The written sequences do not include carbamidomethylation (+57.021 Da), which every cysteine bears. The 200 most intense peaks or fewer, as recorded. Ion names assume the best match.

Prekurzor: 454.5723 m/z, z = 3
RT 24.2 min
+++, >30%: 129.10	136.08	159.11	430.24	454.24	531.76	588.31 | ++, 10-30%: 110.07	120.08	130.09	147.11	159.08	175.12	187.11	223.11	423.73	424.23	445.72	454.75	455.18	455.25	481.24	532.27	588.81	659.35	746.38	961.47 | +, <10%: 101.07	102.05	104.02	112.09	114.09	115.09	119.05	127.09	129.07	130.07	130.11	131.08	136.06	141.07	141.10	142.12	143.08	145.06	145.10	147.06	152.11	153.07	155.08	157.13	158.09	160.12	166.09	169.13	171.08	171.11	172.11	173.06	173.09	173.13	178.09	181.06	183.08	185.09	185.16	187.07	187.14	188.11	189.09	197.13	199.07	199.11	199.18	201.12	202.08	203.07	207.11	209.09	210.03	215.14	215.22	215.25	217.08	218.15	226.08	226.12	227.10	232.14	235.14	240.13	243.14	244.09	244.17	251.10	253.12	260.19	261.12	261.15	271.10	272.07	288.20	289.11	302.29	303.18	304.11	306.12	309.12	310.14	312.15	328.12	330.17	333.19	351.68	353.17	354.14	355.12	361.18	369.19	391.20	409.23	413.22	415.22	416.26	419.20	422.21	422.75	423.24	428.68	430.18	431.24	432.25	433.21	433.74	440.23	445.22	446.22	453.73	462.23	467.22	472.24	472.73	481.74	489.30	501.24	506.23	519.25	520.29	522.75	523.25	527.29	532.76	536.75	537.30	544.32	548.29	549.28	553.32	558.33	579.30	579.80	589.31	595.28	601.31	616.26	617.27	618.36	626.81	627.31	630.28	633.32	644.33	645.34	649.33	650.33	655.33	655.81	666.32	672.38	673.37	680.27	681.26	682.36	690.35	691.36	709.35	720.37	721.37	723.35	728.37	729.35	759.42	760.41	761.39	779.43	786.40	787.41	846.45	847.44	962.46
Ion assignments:
175.12	y(1)+
232.14	y(2)+
333.19	y(3)+
430.24	y(4)+
558.33	y(5)+
672.38	y(6)+
759.42	y(7)+
846.45	y(8)+
423.73	y(8)++
961.47	y(9)+
481.24	y(9)++
531.76	y(10)++
588.31	y(11)++
187.11	b(2)+
158.09	y(1)-NH3+
413.22	y(4)-NH3+
207.11	y(4)-NH3++
415.22	y(8)-NH3++
472.73	y(9)-NH3++
523.25	y(10)-NH3++
579.30	y(11)-H2O++
579.80	y(11)-NH3++
159.11	a(2)+
271.10	SSN-H2O internal
289.11	SSN internal
304.11	TDS internal
312.15	LTD-H2O internal
330.17	LTD internal
112.09	imm(R-NH3)
160.12	a(2)+ iso1
188.11	b(2)+ iso1
424.23	y(8)++ iso1
431.24	y(4)+ iso1
432.25	y(4)+ iso2
481.74	y(9)++ iso1
532.27	y(10)++ iso1
532.76	y(10)++ iso2
588.81	y(11)++ iso1
589.31	y(11)++ iso2
Shortlist:
  SVLTDSSNKPTGR (99%)
Molecular formula: C55H96N18O22; Calculated monoisotopic mass: 1360.6947 Da; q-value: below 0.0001; From protein: C2 domain-containing protein (Esi_0145_0010, D8LF87); Protein positions: 1229-1241; Taxon: Ectocarpus siliculosus; Residues whose order the peaks leave open: S1-V2
Probable second peptide in the scan: ENFGTEGR (2+, m/z 455.21): b(2)+ 244.09, y(3)+ 361.18, y(4)+ 462.23, y(5)+ 519.25, y(6)+ 666.32

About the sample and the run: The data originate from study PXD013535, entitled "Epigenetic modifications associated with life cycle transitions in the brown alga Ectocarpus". Material from Ectocarpus siliculosus was analysed. Sample details: strain: Ec32; material: histones from isolated nuclei; extract: acid-extracted histones, SDS-PAGE gel band, protease digest. The digesting enzyme was trypsin. Fragment spectra were generated by HCD and measured on Q Exactive HF-X.